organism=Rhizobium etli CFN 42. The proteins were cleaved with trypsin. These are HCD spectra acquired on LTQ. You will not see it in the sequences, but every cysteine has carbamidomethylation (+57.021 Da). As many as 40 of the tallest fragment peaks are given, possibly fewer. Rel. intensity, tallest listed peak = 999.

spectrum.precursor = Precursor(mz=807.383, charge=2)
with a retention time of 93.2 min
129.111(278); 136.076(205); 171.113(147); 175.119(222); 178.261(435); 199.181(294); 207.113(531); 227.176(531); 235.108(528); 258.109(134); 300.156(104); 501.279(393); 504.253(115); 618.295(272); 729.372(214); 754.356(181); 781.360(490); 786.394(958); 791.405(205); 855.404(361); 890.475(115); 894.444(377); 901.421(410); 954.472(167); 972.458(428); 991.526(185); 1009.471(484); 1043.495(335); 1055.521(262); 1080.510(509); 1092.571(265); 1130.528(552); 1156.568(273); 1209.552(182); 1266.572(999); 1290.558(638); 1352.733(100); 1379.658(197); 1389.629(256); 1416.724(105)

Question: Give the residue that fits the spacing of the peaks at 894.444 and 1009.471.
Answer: Measured gap 115.027 versus residue mass 115.027: a match to aspartate (D).

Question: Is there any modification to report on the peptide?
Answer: The answer is no.

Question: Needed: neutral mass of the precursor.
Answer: 1612.751 Da. Working: subtract the proton mass 1.00728 from the m/z, then multiply by 2.

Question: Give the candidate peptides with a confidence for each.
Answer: AYIGEADLYNSNGAR 0.99

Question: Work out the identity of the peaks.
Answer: 136.076 = Imm-Y; 175.119 = y_1+; 207.113 = a_2+; 235.108 = b_2+; 258.109 = int GEA; 300.156 = int IGE; 504.253 = y_5+; 618.295 = y_6+; 781.360 = y_7+; 894.444 = y_8+; 1009.471 = y_9+; 1080.510 = y_10+; 1209.552 = y_11+; 1266.572 = y_12+; 1379.658 = y_13+

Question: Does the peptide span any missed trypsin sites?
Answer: The peptide contains none.

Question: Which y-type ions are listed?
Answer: y1, y5, y6, y7, y8, y9, y10, y11, y12 and y13.

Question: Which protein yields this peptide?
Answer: Hypothetical conserved protein (RHE_PE00394, Q2K135), residues 38 to 52.

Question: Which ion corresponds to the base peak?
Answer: What appears at m/z 1266.572 is y_12+, namely the last 12 residues (GEADLYNSNGAR), charge 1+.